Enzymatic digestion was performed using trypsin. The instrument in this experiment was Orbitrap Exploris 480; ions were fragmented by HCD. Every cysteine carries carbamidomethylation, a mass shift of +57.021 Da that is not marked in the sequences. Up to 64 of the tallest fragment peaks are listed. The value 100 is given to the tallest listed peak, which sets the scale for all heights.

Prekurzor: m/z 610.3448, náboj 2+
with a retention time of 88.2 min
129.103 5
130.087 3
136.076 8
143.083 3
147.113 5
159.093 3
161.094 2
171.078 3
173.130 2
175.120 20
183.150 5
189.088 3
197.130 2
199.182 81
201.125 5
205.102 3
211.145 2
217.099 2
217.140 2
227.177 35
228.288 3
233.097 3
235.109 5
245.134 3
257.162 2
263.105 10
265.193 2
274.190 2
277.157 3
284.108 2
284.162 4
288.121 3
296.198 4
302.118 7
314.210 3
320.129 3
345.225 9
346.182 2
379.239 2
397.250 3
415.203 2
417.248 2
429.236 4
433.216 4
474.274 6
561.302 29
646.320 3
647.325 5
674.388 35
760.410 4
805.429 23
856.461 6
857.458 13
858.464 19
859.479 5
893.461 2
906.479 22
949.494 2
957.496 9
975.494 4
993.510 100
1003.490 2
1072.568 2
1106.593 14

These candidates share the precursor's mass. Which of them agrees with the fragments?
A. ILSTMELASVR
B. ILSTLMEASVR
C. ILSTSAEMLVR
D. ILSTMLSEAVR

Candidate D. Totals of matched b and y ions: 9 for A, 9 for B, 8 for C and 12 for D.

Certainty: 0.99
Ion assignments:
y9	993.510
a2	199.182
y6	674.388
b2	227.177
y5	561.302
y7	805.429
y8	906.479
y1	175.120
y10	1106.593
y3	345.225
internal STM-H2O	302.118
y4	474.274
internal LS	201.125
b3-H2O	296.198
y9-H2O	975.494
internal LSTM	433.216
b3	314.210
internal ST	189.088
internal ST-H2O	171.078
internal TM	233.097
internal STM	320.129
internal ML	245.134
b4-H2O	397.250
internal TM-CO	205.102
internal SEA	288.121
y2	274.190
internal LS-CO	173.130
internal ML-CO	217.140
internal ST-CO	161.094
y2-NH3	257.162
internal TML	346.182